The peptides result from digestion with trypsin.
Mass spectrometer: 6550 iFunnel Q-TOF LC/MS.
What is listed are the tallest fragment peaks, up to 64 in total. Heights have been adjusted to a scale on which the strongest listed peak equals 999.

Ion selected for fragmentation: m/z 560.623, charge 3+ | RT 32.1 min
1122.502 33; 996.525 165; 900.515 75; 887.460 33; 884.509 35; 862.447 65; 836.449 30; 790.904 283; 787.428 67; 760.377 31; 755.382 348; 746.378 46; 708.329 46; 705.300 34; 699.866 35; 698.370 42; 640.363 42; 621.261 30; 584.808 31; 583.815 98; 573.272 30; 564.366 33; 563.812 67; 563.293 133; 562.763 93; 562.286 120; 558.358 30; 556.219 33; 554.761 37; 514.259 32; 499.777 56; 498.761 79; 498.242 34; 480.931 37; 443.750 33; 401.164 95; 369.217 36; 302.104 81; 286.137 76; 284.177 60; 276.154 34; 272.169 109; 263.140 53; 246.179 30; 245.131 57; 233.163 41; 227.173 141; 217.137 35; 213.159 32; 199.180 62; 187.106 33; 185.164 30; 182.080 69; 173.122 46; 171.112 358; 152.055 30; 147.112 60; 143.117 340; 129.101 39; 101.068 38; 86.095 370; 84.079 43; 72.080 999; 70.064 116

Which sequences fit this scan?
VADDLGIPHELMLEK - very strong

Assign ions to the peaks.
70.064 imm(P) | 72.080 imm(V) | 84.079 imm(K-17) | 86.095 imm(L/I) | 129.101 y1-18 | 143.117 a2 | 147.112 y1 | 171.112 b2 | 217.137 int(LM-28) | 245.131 int(LM) | 276.154 y2 | 286.137 b3 | 401.164 b4 | 498.761 y8^2 | 583.815 y10^2 | 640.363 y11^2 | 746.378 y13-18^2 | 755.382 y13^2 | 790.904 y14^2 | 996.525 y8